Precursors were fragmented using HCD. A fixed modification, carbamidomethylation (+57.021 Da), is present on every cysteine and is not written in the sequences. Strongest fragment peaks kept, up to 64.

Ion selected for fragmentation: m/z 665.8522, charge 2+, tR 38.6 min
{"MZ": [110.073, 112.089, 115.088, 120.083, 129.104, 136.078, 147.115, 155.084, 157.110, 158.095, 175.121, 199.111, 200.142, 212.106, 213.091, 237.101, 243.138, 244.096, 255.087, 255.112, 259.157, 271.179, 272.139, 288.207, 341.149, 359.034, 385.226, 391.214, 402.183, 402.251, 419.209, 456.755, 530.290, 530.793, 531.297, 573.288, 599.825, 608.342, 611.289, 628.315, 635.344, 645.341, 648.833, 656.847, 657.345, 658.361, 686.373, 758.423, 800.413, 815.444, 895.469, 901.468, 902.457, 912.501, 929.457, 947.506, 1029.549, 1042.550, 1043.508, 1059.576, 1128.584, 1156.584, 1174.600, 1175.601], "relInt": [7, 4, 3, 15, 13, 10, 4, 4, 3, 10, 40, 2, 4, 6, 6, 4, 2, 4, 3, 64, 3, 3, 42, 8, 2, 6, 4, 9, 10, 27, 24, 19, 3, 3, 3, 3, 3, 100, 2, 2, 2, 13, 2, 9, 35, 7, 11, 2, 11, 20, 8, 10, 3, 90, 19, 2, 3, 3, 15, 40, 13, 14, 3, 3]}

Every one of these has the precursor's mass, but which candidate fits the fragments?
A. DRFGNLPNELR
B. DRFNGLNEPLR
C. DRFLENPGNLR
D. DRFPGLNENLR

D
b and y ions matched to peaks: 13 for A, 11 for B, 13 for C and 20 for D.

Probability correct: 99%
Assigned peaks: 608.342 y10 2+, 912.501 y8, 255.112 b2-NH3, 272.139 b2, 1059.576 y9, 175.121 y1, 657.345 prec-NH3 2+, 402.251 y3, 419.209 b3, 815.444 y7, 456.755 y8 2+, 929.457 b8, 120.083 F immonium, 1043.508 b9, 1156.584 b10, 645.341 y5, 686.373 b6, 800.413 b7, 402.183 b3-NH3, 158.095 y1-NH3, 901.468 a8, 391.214 a3, 656.847 prec-H2O 2+, 288.207 y2, 895.469 y8-NH3, 112.089 R-NH3 immonium, 155.084 internal-PG, 244.096 internal-NE, 385.226 y3-NH3, 599.825 y10-NH3 2+, 573.288 b5, 531.297 y4, 271.179 y2-NH3, 157.110 y1-H2O, 1042.550 y9-NH3, 530.793 y9 2+ isotope, 530.290 y9 2+, 758.423 y6, 628.315 y5-NH3